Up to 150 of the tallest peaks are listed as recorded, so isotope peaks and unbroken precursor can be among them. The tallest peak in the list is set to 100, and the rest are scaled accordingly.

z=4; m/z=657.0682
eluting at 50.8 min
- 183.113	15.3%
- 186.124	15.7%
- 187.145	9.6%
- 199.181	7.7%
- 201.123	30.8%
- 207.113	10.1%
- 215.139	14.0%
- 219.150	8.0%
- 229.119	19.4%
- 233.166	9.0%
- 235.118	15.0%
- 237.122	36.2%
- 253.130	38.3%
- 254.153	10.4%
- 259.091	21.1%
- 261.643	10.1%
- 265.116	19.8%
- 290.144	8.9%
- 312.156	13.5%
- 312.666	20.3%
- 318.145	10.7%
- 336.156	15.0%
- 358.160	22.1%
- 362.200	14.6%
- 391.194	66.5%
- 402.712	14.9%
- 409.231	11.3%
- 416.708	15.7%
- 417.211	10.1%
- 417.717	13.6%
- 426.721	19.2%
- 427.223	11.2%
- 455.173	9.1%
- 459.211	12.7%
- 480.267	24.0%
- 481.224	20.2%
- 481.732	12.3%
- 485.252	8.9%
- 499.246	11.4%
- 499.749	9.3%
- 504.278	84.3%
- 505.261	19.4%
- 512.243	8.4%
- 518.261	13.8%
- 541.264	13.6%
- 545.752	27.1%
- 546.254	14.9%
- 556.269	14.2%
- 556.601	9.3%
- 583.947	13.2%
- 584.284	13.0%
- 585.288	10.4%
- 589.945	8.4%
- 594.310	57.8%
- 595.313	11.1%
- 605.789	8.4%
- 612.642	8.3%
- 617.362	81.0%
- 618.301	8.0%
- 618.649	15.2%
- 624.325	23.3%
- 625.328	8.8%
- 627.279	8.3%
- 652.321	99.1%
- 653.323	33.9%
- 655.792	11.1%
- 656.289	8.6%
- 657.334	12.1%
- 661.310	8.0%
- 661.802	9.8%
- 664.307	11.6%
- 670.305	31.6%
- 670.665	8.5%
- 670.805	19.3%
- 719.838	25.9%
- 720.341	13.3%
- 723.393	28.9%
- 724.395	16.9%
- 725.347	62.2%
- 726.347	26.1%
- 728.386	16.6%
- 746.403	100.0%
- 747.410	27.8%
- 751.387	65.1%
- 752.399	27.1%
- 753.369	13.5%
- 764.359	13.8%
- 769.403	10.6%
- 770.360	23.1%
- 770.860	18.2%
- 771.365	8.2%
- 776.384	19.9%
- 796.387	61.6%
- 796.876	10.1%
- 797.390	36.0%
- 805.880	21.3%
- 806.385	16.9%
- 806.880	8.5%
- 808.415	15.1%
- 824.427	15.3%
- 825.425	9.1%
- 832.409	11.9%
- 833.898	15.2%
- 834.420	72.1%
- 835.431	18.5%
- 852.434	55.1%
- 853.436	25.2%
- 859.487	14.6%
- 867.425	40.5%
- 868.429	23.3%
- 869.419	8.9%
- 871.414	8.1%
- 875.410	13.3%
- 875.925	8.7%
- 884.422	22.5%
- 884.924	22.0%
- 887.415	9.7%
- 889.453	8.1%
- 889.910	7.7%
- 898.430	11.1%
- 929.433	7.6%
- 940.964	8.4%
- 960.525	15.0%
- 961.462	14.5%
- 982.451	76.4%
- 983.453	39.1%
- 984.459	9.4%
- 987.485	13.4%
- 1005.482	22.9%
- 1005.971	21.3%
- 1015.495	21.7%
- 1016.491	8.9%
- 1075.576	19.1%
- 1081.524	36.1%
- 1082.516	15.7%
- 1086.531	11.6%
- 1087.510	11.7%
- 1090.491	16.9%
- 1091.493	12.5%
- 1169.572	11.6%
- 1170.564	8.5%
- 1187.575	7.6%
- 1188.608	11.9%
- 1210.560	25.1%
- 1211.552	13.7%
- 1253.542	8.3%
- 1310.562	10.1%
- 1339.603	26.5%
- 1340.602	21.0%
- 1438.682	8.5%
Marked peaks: y2 253.130, y3 409.231, y4 480.267, y5 594.310, y6 725.347, y7 796.387, y8 867.425, y9 982.451, y10 1081.524, y10^2 541.264, y11 1210.560, y11^2 605.789, y12 1339.603, y12^2 670.305, y13 1438.682, y13^2 719.838, y14^2 770.360, y15^2 805.880, y16^2 887.415, y18^2 987.485, b6 652.321, b7 751.387, b8 852.434, b8^2 426.721, b9 1015.495, b10 1086.531, b11 1187.575, y2-18 235.118, y12-18^2 661.310, y12-17^2 661.802, y15-18^2 796.876, y17-17^2 929.433, b6-17^2 318.145, b8-18 834.420, b8-18^2 417.717, b9-18^2 499.246, b11-18 1169.572, b14-17^2 764.359, b16-17^2 871.414, a6 624.325, a7 723.393, VT-18 internal 183.113, VT internal 201.123, VE internal 229.119, TY-28 internal 237.122, EE internal 259.091, TY internal 265.116, TYA internal 336.156, VEE internal 358.160, TVEE internal 459.211, b8^2 M+1 427.223, b9-18^2 M+1 499.749, y5 M+1 595.313, a6 M+1 625.328, b6 M+1 653.323, y12^2 M+1 670.805, y13^2 M+1 720.341, a7 M+1 724.395, y6 M+1 726.347, y14^2 M+1 770.860, y14^2 M+2 771.365, y7 M+1 797.390, y15^2 M+1 806.385, y15^2 M+2 806.880, b8-18 M+1 835.431, b8 M+1 853.436, y8 M+1 868.429, y9 M+1 983.453, y9 M+2 984.459, b9 M+1 1016.491, y12 M+1 1340.602
ID: SRGFGFVTYATVEEVDAAMNARPH (prob. 99%)
Modifications: none
Calculated monoisotopic mass: 2624.2442 Da
Matched intensity: 56%
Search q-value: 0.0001
Observed mass: 2624.244 Da
Stretches of unproven order: S1-F6, P23-H24

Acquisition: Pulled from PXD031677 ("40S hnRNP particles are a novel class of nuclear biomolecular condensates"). Organism of origin: Homo sapiens. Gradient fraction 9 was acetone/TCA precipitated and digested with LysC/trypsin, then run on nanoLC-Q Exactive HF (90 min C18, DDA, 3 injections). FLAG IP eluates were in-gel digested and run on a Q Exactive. Digestion enzyme: trypsin.